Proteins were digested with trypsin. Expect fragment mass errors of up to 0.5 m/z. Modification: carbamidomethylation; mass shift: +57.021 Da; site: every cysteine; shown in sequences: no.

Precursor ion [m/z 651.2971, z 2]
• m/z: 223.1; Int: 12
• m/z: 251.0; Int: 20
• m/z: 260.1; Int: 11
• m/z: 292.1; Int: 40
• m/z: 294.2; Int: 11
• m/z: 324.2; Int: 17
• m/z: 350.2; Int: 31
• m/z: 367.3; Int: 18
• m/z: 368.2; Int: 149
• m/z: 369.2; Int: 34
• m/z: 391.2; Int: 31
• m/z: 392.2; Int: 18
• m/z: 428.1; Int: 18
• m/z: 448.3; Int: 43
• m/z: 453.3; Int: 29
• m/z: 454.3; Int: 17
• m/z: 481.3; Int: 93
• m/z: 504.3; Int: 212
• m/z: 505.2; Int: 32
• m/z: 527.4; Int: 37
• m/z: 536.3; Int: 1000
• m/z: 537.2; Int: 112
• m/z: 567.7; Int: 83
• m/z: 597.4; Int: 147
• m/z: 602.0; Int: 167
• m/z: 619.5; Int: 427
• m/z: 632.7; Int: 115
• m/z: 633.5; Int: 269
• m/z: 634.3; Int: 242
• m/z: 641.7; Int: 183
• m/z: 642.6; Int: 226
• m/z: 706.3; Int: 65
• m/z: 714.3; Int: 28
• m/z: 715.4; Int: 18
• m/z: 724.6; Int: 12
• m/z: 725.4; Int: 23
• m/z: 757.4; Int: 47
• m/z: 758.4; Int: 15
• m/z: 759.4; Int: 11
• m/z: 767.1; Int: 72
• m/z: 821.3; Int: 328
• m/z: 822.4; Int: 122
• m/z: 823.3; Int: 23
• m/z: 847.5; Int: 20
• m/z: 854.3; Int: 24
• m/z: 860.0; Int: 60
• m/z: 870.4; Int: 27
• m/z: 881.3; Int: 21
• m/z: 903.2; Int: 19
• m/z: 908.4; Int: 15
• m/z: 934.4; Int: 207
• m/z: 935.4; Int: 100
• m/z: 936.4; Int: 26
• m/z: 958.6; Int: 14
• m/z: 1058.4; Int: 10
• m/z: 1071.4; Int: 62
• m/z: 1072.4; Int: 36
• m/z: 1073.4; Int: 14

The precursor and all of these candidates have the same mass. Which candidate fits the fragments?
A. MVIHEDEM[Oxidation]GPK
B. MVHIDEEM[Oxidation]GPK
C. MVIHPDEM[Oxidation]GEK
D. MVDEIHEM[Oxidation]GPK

Answer: B
Matched b and y ions by option: 10 for A, 12 for B, 7 for C and 8 for D.

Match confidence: very strong, 99%
Peak annotations: 448.3: y4; 706.3: y6; 821.3: y7; 934.4: y8; 1071.4: y9; 536.3: y9(2+); 368.2: b3; 481.3: b4; 725.4: b6; 854.3: b7; 1058.4: b9; 350.2: b3-H2O; 453.3: a4; 642.6: precursor-H2O(2+); 369.2: b3+i; 822.4: y7+i; 935.4: y8+i; 1072.4: y9+i